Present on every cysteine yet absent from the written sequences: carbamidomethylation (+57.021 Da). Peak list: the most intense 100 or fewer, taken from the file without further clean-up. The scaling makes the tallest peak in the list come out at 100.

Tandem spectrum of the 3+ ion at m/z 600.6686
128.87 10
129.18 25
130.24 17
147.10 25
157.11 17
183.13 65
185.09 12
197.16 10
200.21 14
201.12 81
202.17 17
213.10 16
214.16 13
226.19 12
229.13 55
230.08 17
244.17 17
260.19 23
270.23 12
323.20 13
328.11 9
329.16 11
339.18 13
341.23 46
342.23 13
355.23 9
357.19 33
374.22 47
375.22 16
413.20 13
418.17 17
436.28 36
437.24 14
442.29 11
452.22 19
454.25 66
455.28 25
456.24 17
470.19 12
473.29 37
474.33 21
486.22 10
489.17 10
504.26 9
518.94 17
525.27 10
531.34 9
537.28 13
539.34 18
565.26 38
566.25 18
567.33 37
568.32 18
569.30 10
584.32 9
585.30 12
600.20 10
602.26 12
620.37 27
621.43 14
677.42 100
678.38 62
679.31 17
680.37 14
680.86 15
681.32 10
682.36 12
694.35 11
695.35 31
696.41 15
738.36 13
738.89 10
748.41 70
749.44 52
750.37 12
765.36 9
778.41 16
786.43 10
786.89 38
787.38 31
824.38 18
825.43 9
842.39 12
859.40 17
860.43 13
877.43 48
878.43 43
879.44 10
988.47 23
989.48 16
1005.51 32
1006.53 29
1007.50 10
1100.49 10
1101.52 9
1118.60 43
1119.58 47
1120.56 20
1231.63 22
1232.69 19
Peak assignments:
| m/z | ion |
|---|---|
| 147.10 | y1 |
| 201.12 | a2 |
| 229.13 | b2 |
| 260.19 | y2 |
| 339.18 | y6 2+ |
| 357.19 | y3-NH3 |
| 374.22 | y3 |
| 375.22 | y3 iso1 |
| 413.20 | a4 |
| 454.25 | y12 3+ |
| 473.29 | y4 |
| 620.37 | y5 |
| 621.43 | y5 iso1 |
| 677.42 | y6 |
| 680.86 | y12 2+ |
| 682.36 | b6 |
| 738.36 | y13 2+ |
| 748.41 | y7 |
| 778.41 | b7-NH3 |
| 786.89 | y14 2+ |
| 877.43 | y8 |
| 1005.51 | y9 |
| 1118.60 | y10 |
| 1231.63 | y11 |
| 1232.69 | y11 iso1 |
Proposed sequence: LDPDKLLQEAGFVNIK (0.99)
Mods: none
Matched intensity: 39%
Cleavages seen: 14 of 15
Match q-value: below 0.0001
Source protein: Methyltransferase type 11 (Tery_4441, Q10WE6)
Protein's organism: Trichodesmium erythraeum
Neutral mass: 1798.984 Da

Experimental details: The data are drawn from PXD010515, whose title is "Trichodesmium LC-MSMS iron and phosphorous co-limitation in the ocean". Organism: Trichodesmium erythraeum IMS101. The digestion used trypsin. The mass spectrometer was Orbitrap Fusion. Low-resolution MS/MS; allow 0.5 m/z on fragment masses.